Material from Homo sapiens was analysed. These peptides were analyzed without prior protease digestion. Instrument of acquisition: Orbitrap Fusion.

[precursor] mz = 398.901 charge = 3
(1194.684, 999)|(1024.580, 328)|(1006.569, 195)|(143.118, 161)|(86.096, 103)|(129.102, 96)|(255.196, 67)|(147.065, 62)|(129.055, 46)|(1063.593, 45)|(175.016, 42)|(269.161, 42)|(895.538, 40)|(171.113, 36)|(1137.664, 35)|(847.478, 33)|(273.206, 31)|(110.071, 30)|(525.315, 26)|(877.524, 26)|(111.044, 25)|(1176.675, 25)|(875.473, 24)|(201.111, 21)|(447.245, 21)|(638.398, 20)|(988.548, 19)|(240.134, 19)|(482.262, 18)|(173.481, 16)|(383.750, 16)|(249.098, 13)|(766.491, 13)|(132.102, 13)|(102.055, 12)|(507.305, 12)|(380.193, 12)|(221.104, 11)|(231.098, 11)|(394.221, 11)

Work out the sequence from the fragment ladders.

Charge 3+ and m/z 398.901 put the neutral mass of the precursor at 1193.681 Da.

From a start of water plus a proton (19.018), the y ions read from the C-terminal end:
y1 132.102: +113.084 = L/I
y2 269.161: +137.059 = H
y4 525.315: +256.154 = a gap (could be K + Q, in either order)
y5 638.398: +113.083 = L/I
y6 766.491: +128.093 = K
y7 895.538: +129.047 = E
y8 1024.580: +129.042 = E
y9 1137.664: +113.084 = L/I
Delta mass, final y ion to intact peptide (MH+): 57.02 = G

Here is the b series, read from the N-terminus and starting from a proton (1.007):
b2 171.113: +170.106 = a gap (could be A + V, or G + L/I, in either order)
b(n) 1063.593: +892.480 = an unassigned stretch
Gap from the last b ion to MH+ - H2O: 113.08 = L/I

These singly charged ions give only part of the sequence: GLEEKL[gap 256.154]HL. L stands for leucine or isoleucine, which have the same mass.

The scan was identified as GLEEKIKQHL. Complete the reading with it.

KQ weighs 256.154, for the gap of 256.154.
The whole peptide comes to 1193.677 Da, against 1193.681 measured.

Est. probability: 0.99
Interpreted peaks:
86.096  imm. L/I
102.055  imm. E
110.071  imm. H
132.102  y1
143.118  a2
171.113  b2
269.161  y2
380.193  y3-NH3
383.750  y6 2+
394.221  internal-KQH
507.305  y4-H2O
525.315  y4
638.398  y5
766.491  y6
877.524  y7-H2O
895.538  y7
1006.569  y8-H2O
1024.580  y8
1063.593  b9
1137.664  y9
1194.684  parent